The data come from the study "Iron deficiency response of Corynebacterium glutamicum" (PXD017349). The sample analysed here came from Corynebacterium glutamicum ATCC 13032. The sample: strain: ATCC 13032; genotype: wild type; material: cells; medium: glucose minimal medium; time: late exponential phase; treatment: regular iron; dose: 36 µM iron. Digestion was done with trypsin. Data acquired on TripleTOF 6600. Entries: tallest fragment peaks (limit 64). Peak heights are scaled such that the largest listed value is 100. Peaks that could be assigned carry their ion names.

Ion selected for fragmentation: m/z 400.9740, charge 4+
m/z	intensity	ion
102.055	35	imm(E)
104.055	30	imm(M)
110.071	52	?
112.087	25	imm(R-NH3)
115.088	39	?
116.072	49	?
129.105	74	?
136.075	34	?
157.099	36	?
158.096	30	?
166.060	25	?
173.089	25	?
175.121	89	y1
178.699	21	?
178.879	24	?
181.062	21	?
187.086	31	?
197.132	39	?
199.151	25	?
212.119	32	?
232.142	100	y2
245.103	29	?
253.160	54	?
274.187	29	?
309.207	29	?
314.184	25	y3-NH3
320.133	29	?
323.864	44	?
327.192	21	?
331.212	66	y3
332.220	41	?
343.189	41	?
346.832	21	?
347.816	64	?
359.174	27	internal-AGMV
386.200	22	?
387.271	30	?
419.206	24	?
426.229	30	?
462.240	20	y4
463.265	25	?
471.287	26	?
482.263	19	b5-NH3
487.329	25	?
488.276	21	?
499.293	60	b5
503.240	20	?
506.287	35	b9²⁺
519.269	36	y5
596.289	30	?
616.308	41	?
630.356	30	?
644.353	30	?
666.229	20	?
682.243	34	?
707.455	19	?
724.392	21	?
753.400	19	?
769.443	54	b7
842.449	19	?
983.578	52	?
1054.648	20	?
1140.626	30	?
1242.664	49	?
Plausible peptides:
  LRTGANRLEAGMVGR [0.99]
PTMs: none; Error: +2.6 ppm; Intensity explained: 28%; Backbone bonds with an ion: 8 of 14; Species: Corynebacterium glutamicum; Precursor neutral mass: 1599.867 Da